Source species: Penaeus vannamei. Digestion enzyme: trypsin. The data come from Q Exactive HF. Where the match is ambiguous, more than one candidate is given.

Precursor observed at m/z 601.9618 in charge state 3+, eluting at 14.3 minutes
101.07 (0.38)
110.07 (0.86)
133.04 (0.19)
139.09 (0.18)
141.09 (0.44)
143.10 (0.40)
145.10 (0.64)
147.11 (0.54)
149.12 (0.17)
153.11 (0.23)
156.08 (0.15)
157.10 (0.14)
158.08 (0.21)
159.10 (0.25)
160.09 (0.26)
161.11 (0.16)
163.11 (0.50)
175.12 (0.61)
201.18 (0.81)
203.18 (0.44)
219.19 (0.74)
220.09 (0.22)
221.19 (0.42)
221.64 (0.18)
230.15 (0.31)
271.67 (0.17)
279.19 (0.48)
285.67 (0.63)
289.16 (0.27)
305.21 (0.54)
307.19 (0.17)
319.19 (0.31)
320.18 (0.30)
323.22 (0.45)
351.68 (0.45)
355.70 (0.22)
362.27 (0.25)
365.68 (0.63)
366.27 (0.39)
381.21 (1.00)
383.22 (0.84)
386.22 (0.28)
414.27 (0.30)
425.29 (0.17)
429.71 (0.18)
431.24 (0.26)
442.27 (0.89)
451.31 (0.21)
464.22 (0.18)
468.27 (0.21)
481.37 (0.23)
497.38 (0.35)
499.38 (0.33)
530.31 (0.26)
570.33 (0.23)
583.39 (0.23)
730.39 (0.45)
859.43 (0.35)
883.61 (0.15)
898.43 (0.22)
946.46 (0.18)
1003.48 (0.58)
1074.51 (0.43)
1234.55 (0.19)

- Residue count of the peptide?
  Number of residues: 13.

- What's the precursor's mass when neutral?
  Using (m/z − 1.00728) × 3, the mass is 1802.864 Da.

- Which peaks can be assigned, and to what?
  y1 +R at 175.12, y3 +QQ at 431.24, y4 +V at 530.31, y6 +EA at 730.39, y7 +E at 859.43, y8 +S at 946.46, y9 +G at 1003.48, y11 +C[+57.0215]A at 1234.55, b1 +[+304.2054]-H at 442.27, b1++ at 221.64, b2 +Q at 570.33, b2++ at 285.67, b3++ +C[+57.0215] at 365.68, b5++ +AG at 429.71, b7 +SE at 1074.51, b6-H2O++ at 464.22, a1 at 414.27, Imm-Q at 101.07, Imm-H at 110.07, Imm-C(cam) at 133.04

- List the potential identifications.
  [+304.2054]-HQC[+57.0215]AGSEEAVQQR - confident, 99%

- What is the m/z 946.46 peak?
  At m/z 946.46 the ion is y8, which denotes the last 8 residues (SEEAVQQR), charge 1+.

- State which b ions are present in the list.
  b1, b2, b3, b5 and b7.

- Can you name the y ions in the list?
  y1, y3, y4, y6, y7, y8, y9 and y11.